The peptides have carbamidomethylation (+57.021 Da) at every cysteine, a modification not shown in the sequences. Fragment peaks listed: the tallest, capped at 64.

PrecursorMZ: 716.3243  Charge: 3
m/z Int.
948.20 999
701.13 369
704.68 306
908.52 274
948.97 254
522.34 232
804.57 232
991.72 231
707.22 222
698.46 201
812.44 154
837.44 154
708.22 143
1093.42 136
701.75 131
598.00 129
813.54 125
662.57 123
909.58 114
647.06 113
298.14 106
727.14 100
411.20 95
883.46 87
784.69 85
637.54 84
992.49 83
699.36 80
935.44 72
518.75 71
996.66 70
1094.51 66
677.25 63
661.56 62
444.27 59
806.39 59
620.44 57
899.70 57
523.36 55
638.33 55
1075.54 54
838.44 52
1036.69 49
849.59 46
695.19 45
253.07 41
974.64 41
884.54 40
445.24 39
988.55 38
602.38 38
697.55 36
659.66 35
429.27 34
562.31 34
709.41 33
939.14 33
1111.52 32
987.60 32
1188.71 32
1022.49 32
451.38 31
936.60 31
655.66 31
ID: [+27.9949]-HSPTEDEESAKAEADAYIR - 80%; anything else - 20%
Annotated peaks:
ion	m/z
y4	522.34
y5	637.54
y7	837.44
y8	908.52
y9	1036.69
y9^2+	518.75
y11^2+	598.00
y12^2+	662.57
y13^2+	727.14
y14^2+	784.69
y16^2+	899.70
y17^2+	948.20
y18^2+	991.72
b2	253.07
b6	695.19
b10	1111.52
b5-H2O	562.31
b6-H2O	677.25
b7-H2O	806.39
b8-H2O	935.44
b9-H2O	1022.49
b10-H2O	1093.42
b12-H2O^2+	647.06
b15-H2O^2+	804.57
y4 13C	523.36
y7 13C	838.44
y8 13C	909.58
b8-H2O 13C	936.60
b10-H2O 13C	1094.51

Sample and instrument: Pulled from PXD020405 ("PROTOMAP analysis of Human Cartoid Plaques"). Origin (species): Homo sapiens. Proteins were digested with trypsin. The fragmentation method was CID. Fragment masses are of low resolution, good to about 0.5 m/z.